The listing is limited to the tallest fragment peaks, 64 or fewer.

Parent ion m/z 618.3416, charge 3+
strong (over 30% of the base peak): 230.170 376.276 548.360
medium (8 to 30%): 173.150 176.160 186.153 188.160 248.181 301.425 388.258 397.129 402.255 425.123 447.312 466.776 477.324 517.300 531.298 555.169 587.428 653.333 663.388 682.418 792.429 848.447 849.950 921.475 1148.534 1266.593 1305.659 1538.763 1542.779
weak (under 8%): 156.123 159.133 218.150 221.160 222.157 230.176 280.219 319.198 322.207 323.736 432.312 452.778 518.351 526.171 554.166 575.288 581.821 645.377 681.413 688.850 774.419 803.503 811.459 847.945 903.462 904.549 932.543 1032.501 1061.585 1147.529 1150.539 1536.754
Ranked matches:
1. [TMT6plex]-K[TMT6plex]SEEEEDATK[TMT6plex] (0.99)
Precursor mass error: -0.2 ppm
Explained intensity: 53%
From protein: RNA 3'-terminal phosphate cyclase (RtcA, Q9D7H3)
Position in protein: 340-349
Species: Mus musculus
Precursor neutral mass: 1852.003 Da
Fragment matches:
230.17  tag ion
376.28  y1
402.26  b3²⁺
466.78  b4²⁺
477.32  y2
531.30  b5²⁺
548.36  y3
587.43  b1
645.38  y4-H2O
653.33  b7²⁺
663.39  y4
688.85  b8²⁺
774.42  y5-H2O
792.43  y5
803.50  b3
903.46  y6-H2O
904.55  a4
921.48  y6
932.54  b4
1032.50  y7-H2O
1061.59  b5
1266.59  y9
1305.66  b7

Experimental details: In terms of species, the sample is from Mus musculus. Digested with trypsin. Precursors were fragmented using HCD; instrument: Q Exactive HF.